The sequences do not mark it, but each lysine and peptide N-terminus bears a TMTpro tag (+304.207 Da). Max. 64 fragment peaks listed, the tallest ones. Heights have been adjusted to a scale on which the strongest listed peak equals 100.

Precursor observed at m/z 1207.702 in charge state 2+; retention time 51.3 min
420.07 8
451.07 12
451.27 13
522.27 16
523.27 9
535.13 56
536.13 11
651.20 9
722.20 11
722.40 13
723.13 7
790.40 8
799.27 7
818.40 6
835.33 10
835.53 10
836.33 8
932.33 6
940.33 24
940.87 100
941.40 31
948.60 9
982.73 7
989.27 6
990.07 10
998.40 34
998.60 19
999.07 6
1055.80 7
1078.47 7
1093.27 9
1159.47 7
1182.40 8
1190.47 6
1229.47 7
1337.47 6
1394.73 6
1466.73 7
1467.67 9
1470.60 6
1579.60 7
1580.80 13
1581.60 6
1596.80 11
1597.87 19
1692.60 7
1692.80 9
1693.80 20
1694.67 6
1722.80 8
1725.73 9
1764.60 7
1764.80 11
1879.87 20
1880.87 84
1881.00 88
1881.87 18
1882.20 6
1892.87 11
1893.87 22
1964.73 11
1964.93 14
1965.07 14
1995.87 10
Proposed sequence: DDPSVSKEILAEAK - near certain, 99%
Elemental formula: C88[13C]21H183N19[15N]6O34; Bonds covered: 10 of 13; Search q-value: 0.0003; Protein match: Immunoglobulin G-binding protein A (spa, P38507); Position in protein: 305-318; Species: Staphylococcus aureus; Precursor neutral mass: 2413.389 Da; Stretches of unproven order: P3-V5, S6-K7
Peak assignments:
b1: 420.07
y1: 451.27
y2: 522.27
b2: 535.13
b2 isotope: 536.13
y3: 651.20
y4: 722.40
y5: 835.33
y12++: 940.87
y6: 948.60
y13++: 998.40
b7: 1337.47
b8: 1466.73
b9: 1579.60
y9: 1596.80
b10: 1692.80
y11-H2O: 1764.80
y12: 1879.87
b12: 1892.87

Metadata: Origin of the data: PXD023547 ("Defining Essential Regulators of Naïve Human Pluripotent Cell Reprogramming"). Origin (species): Homo sapiens. Sample conditions: material: pluripotent stem cell chromatin; extract: anti-PCGF3+5 chromatin immunoprecipitation (RIME). Digestion: trypsin. Acquired on Orbitrap Fusion Lumos with CID. Low-resolution MS/MS; allow 0.5 m/z on fragment masses.